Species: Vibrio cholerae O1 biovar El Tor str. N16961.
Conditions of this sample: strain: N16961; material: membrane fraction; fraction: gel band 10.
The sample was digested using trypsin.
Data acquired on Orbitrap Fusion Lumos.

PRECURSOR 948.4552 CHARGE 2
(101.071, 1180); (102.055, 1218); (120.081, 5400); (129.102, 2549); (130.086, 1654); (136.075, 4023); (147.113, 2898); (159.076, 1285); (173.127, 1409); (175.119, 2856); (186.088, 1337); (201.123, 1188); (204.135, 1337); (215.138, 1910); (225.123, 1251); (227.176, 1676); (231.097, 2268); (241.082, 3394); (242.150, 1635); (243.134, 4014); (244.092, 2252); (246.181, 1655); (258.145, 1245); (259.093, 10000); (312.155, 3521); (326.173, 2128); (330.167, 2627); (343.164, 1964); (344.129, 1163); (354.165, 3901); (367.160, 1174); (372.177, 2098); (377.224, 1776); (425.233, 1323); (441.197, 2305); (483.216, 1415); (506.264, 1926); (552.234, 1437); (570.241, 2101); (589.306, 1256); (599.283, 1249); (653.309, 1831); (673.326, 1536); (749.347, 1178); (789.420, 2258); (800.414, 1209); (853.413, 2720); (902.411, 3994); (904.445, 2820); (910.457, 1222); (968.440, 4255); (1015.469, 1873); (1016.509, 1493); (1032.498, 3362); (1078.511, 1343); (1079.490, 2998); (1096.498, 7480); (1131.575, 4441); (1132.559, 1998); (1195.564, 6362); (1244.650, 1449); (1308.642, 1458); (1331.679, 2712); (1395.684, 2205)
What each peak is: y(1) = 147.113, y(2) = 246.181, y(3) = 377.224, y(4) = 506.264, y(5) = 653.309, y(7) = 853.413, y(8) = 968.440, y(9) = 1096.498, y(10) = 1195.564, y(11) = 1308.642, y(12) = 1395.684, b(2) = 259.093, b(3) = 372.177, b(7) = 800.414, y(1)-H2O = 129.102, y(1)-NH3 = 130.086, y(6)-NH3 = 749.347, y(7)-CH4SO = 789.420, y(8)-CH4SO = 904.445, y(9)-CH4SO = 1032.498, y(10)-CH4SO = 1131.575, y(11)-CH4SO = 1244.650, y(12)-CH4SO = 1331.679, b(2)-H2O = 241.082, b(3)-H2O = 354.165, b(4)-H2O = 483.216, b(5)-H2O = 570.241, b(8)-H2O = 910.457, a(1) = 102.055, a(2) = 231.097, SL-CO internal = 173.127, SL internal = 201.123, EI-CO internal = 215.138, EI-H2O internal = 225.123, EI internal = 243.134, QD internal = 244.092, IES-H2O internal = 312.155, IES internal = 330.167, imm(Q) = 101.071
Candidates, best first:
1) EEIESLVQDSLM[Oxidation]EMVK (confident, 99%)
Elemental formula: C79H134N18O31S2; Monoisotopic mass: 1894.8904 Da; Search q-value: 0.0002; From protein: Methyl-accepting chemotaxis protein (VC_2161, Q9KQ43); Residues: 32-47; Species: Vibrio cholerae; Precursor neutral mass: 1894.896 Da; Stretches of unproven order: S10-L11